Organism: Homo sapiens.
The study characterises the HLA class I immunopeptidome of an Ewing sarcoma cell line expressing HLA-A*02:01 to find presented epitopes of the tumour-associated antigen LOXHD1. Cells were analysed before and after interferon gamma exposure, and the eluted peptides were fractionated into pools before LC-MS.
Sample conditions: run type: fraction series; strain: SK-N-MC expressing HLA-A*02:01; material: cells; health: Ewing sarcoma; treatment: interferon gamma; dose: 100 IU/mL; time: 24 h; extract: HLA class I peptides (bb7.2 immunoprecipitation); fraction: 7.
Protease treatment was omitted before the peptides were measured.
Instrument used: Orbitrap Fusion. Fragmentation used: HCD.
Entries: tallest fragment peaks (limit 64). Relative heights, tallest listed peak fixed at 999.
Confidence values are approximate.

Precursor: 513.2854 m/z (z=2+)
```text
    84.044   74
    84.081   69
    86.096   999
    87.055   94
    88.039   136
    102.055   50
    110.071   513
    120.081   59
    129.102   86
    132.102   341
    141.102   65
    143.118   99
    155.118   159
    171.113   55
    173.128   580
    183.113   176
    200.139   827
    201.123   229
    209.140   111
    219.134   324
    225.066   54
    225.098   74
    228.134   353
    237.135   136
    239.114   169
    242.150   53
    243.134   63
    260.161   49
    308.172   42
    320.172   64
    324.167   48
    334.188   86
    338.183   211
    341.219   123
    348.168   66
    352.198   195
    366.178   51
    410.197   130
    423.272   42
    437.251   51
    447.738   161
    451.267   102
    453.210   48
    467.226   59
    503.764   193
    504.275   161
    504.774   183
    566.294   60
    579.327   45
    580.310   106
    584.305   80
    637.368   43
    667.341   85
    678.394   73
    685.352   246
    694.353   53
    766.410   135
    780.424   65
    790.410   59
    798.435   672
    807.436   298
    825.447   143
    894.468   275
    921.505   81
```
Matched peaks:
imm. E-H2O	84.044
imm. L/I	86.096
a1	87.055
imm. E	102.055
imm. H	110.071
y1	132.102
a2	200.139
y2-H2O	201.123
internal HV-CO	209.140
y2	219.134
b2	228.134
internal HV	237.135
internal TH	239.114
internal THV-H2O	320.172
internal LTH-H2O	334.188
internal THV	338.183
b3	341.219
internal HVE-H2O	348.168
internal LTH	352.198
internal HVE	366.178
b8^2	447.738
internal LTHV	451.267
internal HVES	453.210
internal THVE	467.226
p-H2O^2	504.275
p-NH3^2	504.774
y5-H2O	566.294
b5	579.327
y5	584.305
y6-H2O	667.341
b6	678.394
y6	685.352
y7-H2O	780.424
b7-NH3	790.410
y7	798.435
b7	807.436
b8	894.468
Likeliest peptide: NLLTHVESL
Confidence in the match: firm, 99%
PTMs: none
Mass error: +0.9 ppm
Source protein: PHD finger protein 20 (PHF20, Q9BVI0)
Protein positions: 941-949
Stretches of unproven order: N1-L2